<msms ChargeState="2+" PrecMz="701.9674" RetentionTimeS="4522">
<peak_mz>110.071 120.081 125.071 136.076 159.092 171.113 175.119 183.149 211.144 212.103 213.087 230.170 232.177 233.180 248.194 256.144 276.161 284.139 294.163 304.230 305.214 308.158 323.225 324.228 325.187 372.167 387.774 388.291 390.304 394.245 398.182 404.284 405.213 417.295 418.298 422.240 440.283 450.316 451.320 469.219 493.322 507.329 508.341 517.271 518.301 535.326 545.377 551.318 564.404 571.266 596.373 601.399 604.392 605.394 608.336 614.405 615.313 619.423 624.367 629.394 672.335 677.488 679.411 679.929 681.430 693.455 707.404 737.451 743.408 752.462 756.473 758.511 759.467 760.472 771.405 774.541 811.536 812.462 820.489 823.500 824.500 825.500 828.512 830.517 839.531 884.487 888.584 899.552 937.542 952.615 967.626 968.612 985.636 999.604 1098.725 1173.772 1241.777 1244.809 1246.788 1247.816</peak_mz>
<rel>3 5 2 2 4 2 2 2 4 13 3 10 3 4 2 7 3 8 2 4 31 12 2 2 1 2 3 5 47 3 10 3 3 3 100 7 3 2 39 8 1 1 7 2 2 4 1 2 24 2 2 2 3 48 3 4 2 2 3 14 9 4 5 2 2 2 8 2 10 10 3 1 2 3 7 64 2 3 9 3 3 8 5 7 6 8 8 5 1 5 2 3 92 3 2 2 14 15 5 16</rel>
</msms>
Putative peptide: (tmtpro)-IPNPLLK(tmtpro) (99%)
Mods: a TMTpro tag on the N-terminus and a TMTpro tag on K7
Backbone bonds with an ion: 6 of 6
From protein: Protein phosphatase 1 regulatory subunit 1A (Ppp1r1a, P19103)
Location: 55-61
Order not shown by the fragments: none
What each peak is: 183.15 int(PL-CO); 211.14 int(PL); 212.10 int(PN); 305.21 intact tag; 324.23 int(PLL); 325.19 int(NPL); 387.77 y(4)++; 390.30 a(1); 418.30 b(1); 422.24 int(PNPL); 451.32 y(1); 493.32 y(6)++; 535.33 int(PNPLL); 564.40 y(2); 601.40 a(3); 629.39 b(3); 677.49 y(3); 693.46 p-NH3++; 774.54 y(4); 811.54 a(5); 839.53 b(5); 888.58 y(5); 952.62 b(6); 968.61 y(6)-NH3; 985.64 y(6)
Apparently also in the isolation window: (tmtpro)-M(ox)YGVLPWNAFPGK(tmtpro) (3+), giving 508.34 y(2); 605.39 y(3); 615.31 b(2); 672.34 b(3); 752.46 y(4); 771.41 b(4); 823.50 y(5); 884.49 b(5); 937.54 y(6)

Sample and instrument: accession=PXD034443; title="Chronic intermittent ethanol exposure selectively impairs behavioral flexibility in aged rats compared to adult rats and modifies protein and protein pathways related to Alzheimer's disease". Material from Rattus norvegicus was analysed. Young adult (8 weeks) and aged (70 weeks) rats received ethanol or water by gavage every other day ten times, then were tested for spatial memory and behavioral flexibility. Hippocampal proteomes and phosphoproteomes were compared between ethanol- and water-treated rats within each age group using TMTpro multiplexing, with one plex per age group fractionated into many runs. Recorded for this sample: material: hippocampus; time: young adult (8 weeks old at start); tmt mix: ethanol gavage and water gavage rats; fraction: 23. The digesting enzyme was trypsin. The data come from Q Exactive HF.